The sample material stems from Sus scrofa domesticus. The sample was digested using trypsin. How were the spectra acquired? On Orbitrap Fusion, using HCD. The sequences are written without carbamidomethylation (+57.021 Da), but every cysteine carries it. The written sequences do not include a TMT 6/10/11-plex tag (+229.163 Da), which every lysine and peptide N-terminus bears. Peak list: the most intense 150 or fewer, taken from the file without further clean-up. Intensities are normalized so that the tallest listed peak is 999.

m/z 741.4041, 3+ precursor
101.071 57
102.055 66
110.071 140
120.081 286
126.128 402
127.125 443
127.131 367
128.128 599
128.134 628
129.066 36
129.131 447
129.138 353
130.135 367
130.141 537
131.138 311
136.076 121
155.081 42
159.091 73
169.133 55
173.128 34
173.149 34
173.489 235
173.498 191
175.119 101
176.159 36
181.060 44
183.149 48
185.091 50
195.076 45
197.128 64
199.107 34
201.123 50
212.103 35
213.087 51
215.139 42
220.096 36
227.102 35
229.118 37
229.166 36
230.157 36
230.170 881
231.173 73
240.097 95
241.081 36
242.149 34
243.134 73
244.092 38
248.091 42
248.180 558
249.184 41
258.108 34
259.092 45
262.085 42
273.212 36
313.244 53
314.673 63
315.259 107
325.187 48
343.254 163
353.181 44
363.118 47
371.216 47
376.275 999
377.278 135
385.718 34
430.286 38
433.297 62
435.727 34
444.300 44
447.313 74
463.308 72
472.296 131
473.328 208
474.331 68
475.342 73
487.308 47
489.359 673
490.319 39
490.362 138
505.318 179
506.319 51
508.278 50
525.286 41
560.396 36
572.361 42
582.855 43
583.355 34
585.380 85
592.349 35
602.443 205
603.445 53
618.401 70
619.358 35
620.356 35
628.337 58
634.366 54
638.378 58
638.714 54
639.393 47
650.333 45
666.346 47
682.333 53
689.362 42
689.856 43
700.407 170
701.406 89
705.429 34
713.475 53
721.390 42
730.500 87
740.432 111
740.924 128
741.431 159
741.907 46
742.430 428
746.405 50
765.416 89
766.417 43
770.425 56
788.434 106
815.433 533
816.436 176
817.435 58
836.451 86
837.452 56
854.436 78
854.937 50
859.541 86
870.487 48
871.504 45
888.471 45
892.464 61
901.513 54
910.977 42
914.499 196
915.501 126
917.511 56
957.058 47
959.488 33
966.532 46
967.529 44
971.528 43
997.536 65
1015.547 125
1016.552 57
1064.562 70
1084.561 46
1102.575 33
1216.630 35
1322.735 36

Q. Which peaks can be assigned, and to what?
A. 376.275 y1+ +K, 489.359 y2+ +I, 602.443 y3+ +I, 730.500 y4+ +Q, 859.541 y5+ +E, 343.254 b1+ +L, 472.296 b2+ +E, 585.380 b3+ +L, 700.407 b4+ +D, 815.433 b5+ +D, 914.499 b6+ +V, 1015.547 b7+ +T, 1102.575 b8+ +S, 1216.630 b9+ +N, 713.475 y4-NH3+, 997.536 b7-H2O+, 1084.561 b8-H2O+, 315.259 a1+, 444.300 a2+, 101.071 Imm-Q, 102.055 Imm-E, 230.170 intact tag, 126.128 tag reporter, 127.125 tag reporter, 127.131 tag reporter, 128.128 tag reporter, 128.134 tag reporter, 129.131 tag reporter, 129.138 tag reporter, 130.135 tag reporter, 130.141 tag reporter, 131.138 tag reporter, 231.173 intact tag iso1, 377.278 y1+ iso1, 490.362 y2+ iso1, 603.445 y3+ iso1, 701.406 b4+ iso1, 816.436 b5+ iso1, 817.435 b5+ iso2, 915.501 b6+ iso1, 1016.552 b7+ iso1

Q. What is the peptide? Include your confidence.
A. LELDDVTSNM[Oxidation]EQIIK
Assignment confidence: 99%

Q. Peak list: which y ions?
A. y1, y2, y3, y4 and y5.